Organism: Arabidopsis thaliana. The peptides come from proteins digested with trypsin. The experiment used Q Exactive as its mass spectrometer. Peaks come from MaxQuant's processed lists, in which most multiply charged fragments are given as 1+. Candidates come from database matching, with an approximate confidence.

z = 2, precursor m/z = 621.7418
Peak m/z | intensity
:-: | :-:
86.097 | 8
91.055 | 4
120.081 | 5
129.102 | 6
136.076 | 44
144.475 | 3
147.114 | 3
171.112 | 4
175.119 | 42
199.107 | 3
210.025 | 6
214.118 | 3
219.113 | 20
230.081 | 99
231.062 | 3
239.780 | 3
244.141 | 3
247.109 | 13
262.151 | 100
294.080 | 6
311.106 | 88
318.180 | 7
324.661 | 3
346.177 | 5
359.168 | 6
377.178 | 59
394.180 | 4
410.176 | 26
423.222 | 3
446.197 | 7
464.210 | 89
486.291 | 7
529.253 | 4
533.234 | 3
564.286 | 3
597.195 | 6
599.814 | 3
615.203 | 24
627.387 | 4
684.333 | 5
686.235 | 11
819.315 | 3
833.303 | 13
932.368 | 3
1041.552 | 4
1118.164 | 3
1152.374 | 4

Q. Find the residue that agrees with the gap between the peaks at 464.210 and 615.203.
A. They sit 150.993 apart, and that matches cysteine (C) with trioxidation (residue mass 150.994).

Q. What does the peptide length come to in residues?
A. The peptide has 10 residues.

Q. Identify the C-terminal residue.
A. Arginine, written R.

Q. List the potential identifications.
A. YM(ox)VFAC(triox)SDSR
Estimated confidence: 0.90
Other candidates: none in contention

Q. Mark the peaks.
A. 120.081 is immonium F | 136.076 is immonium Y | 175.119 is y(1) | 219.113 is internal FA | 244.141 is y(2)-H2O | 247.109 is b(2)-CH4SO | 262.151 is y(2) | 311.106 is b(2) | 318.180 is internal VFA | 346.177 is b(3)-CH4SO | 359.168 is y(3)-H2O | 377.178 is y(3) | 394.180 is internal M(ox)VF | 410.176 is b(3) | 446.197 is y(4)-H2O | 464.210 is y(4) | 597.195 is y(5)-H2O | 615.203 is y(5) | 686.235 is y(6) | 833.303 is y(7)